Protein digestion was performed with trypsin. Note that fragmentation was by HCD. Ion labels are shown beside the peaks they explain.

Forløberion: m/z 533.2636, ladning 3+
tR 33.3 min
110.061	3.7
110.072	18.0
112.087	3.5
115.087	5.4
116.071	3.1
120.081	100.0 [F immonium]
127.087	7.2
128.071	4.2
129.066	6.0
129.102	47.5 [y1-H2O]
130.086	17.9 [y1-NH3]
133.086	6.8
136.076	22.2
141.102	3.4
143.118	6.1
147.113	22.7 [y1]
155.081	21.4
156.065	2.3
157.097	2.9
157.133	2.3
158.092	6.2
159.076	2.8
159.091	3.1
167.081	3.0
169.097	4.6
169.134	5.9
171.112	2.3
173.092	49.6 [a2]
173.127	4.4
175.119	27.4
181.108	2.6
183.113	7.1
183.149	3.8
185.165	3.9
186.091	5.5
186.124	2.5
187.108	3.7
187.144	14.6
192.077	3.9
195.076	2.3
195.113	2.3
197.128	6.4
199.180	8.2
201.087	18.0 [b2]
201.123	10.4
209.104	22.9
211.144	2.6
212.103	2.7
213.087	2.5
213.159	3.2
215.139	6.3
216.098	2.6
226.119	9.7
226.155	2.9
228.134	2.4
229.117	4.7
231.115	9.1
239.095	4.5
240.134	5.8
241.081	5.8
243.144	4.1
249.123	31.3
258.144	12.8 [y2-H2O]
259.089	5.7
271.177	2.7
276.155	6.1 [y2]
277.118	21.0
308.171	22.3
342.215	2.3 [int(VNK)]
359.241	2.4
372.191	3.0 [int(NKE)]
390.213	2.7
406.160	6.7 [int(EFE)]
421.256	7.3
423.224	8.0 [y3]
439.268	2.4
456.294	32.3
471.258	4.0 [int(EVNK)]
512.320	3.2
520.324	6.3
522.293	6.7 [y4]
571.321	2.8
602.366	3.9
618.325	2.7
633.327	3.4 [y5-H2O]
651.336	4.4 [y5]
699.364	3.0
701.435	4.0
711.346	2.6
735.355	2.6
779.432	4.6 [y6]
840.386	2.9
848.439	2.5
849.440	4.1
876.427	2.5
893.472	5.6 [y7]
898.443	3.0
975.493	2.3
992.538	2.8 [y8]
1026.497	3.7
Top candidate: AEFEEVNKEVFEK (confidence 99%)
Molecular formula: C72H108N16O25
Theoretical neutral mass: 1596.7672 Da
Precursor error: +1.1 ppm
Explained intensity: 38%
Cleavages seen: 9 of 12
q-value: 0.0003
Observed mass: 1596.769 Da
Residues whose order the peaks leave open: A1-E2, F3-E5